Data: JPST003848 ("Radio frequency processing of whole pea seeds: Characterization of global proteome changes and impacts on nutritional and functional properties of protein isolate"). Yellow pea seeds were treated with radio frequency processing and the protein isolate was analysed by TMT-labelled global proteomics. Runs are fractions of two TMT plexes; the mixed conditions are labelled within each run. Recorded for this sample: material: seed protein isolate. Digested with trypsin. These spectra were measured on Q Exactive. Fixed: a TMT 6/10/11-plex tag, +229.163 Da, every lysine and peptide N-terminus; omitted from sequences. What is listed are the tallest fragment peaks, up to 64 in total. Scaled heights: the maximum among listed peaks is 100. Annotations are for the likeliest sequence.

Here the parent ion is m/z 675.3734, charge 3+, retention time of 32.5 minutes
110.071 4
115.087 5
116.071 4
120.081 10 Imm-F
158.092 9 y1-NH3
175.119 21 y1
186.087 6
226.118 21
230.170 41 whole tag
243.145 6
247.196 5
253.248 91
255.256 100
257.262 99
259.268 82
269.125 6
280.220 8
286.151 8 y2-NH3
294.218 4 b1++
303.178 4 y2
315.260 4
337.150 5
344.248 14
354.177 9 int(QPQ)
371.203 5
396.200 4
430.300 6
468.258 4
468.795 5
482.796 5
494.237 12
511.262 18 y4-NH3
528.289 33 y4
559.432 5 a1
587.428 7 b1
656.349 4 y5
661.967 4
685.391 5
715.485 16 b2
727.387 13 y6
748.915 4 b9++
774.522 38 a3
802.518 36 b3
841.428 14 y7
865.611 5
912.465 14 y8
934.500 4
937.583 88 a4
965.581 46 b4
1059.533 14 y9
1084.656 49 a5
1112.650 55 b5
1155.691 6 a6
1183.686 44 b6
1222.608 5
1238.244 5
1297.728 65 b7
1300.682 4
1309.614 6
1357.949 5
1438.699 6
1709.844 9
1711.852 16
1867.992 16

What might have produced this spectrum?
KQSYFANAQPQQR - 0.99